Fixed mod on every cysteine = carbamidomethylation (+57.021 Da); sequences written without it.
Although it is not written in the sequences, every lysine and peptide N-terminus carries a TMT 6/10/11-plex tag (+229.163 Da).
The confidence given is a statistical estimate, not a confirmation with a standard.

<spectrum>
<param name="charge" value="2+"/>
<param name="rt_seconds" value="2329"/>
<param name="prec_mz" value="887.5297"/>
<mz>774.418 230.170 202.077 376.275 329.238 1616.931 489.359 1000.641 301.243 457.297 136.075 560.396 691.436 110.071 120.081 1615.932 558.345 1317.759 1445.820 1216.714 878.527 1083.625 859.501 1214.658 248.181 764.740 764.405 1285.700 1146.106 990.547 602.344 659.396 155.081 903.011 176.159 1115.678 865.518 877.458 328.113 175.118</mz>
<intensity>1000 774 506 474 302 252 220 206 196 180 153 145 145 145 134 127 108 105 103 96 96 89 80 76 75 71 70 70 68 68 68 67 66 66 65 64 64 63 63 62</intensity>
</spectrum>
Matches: {"VQTTDIPVMALK": "firm"}
Modified residues: only the fixed ones
Calculated mass: 1773.0476 Da
Explained intensity: 67%
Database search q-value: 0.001
Precursor neutral mass: 1773.045 Da
Residues the ladder does not order: I6-V8
What each peak is: 376.275 y(1), 489.359 y(2), 560.396 y(3), 691.436 y(4), 1000.641 y(7), 1115.678 y(8), 1216.714 y(9), 1317.759 y(10), 1445.820 y(11), 329.238 b(1), 457.297 b(2), 558.345 b(3), 659.396 b(4), 774.418 b(5), 1083.625 b(8), 1214.658 b(9), 1285.700 b(10), 301.243 a(1), 878.527 p-H2O++, 230.170 whole tag

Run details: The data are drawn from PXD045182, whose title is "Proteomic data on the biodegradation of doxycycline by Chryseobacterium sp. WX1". Source species: Chryseobacterium sp. P567. Sample details: strain: WX1; material: cells; time: 24 h; medium: doxycycline degradation medium. Proteins were cut into peptides with trypsin. Instrument: Orbitrap Exploris 480, HCD.